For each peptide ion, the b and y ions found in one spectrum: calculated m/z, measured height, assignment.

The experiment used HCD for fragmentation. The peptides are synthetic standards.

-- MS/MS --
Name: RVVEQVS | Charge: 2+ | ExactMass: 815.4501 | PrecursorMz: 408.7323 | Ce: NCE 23
#mz,Intensity,ion
106.0499,120,y(1)
205.1183,113,y(2)
242.6475,42,b(4) 2+
256.1768,29,b(2)
306.6768,66,b(5) 2+
355.2452,143,b(3)
484.2878,297,b(4)
612.3464,999,b(5)
711.4148,151,b(6)

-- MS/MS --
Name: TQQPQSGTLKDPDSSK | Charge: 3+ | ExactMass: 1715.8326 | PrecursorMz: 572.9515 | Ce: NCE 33
#mz,Intensity,ion
147.1128,165,y(1)
230.1135,649,b(2)
234.1448,72,y(2)
321.1768,170,y(3)
358.1721,110,b(3)
524.2695,39,y(10) 2+
533.2566,755,y(5)
567.7855,103,y(11) 2+
631.8148,78,y(12) 2+
648.2835,119,y(6)
680.3412,999,y(13) 2+
727.3369,70,b(7)
744.3704,77,y(14) 2+
776.3785,86,y(7)
889.4625,46,y(8)
990.5102,41,y(9)
1047.5317,76,y(10)
1134.5637,115,y(11)

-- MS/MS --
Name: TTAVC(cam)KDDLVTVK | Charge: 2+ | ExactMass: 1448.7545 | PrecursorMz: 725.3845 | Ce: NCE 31
#mz,Intensity,ion
147.1128,500,y(1)
203.1026,314,b(2)
246.1812,334,y(2)
274.1397,612,b(3)
347.2289,559,y(3)
373.2082,259,b(4)
446.2973,117,y(4)
502.7395,67,b(9) 2+
533.2388,62,b(5)
539.2841,391,y(9) 2+
552.2737,61,b(10) 2+
559.3813,272,y(5)
588.8183,426,y(10) 2+
602.7975,94,b(11) 2+
624.3369,853,y(11) 2+
661.3338,45,b(6)
674.4083,144,y(6)
674.8607,303,y(12) 2+
776.3607,53,b(7)
789.4352,392,y(7)
891.3876,233,b(8)
917.5302,400,y(8)
1004.4717,228,b(9)
1077.5609,999,y(9)
1103.5402,204,b(10)
1176.6293,273,y(10)
1204.5878,119,b(11)
1247.6664,259,y(11)
1303.6562,52,b(12)

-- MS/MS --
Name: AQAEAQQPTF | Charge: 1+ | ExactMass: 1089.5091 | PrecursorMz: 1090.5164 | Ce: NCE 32
#mz,Intensity,ion
166.0863,30,y(1)
200.1030,919,b(2)
267.1339,419,y(2)
271.1401,562,b(3)
364.1867,706,y(3)
400.1827,999,b(4)
471.2198,594,b(5)
492.2453,201,y(4)
599.2784,650,b(6)
727.3369,438,b(7)

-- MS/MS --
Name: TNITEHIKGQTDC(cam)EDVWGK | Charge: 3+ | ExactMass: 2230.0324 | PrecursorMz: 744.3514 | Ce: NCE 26
#mz,Intensity,ion
147.1128,60,y(1)
204.1343,226,y(2)
216.0979,771,b(2)
329.1819,186,b(3)
390.2136,147,y(3)
430.2296,35,b(4)
489.2820,142,y(4)
561.7988,41,b(10) 2+
604.3090,35,y(5)
612.3226,53,b(11) 2+
669.8361,132,b(12) 2+
696.3311,119,b(6)
711.8195,241,y(12) 2+
768.3616,109,y(13) 2+
809.4152,57,b(7)
814.3727,49,b(14) 2+
836.8911,282,y(14) 2+
871.8862,197,b(15) 2+
893.3822,260,y(7)
901.4124,238,y(15) 2+
921.4203,124,b(16) 2+
951.9362,999,y(16) 2+
1008.4782,465,y(17) 2+
1014.4600,46,b(17) 2+
1109.4568,120,y(9)
1294.5369,39,y(11)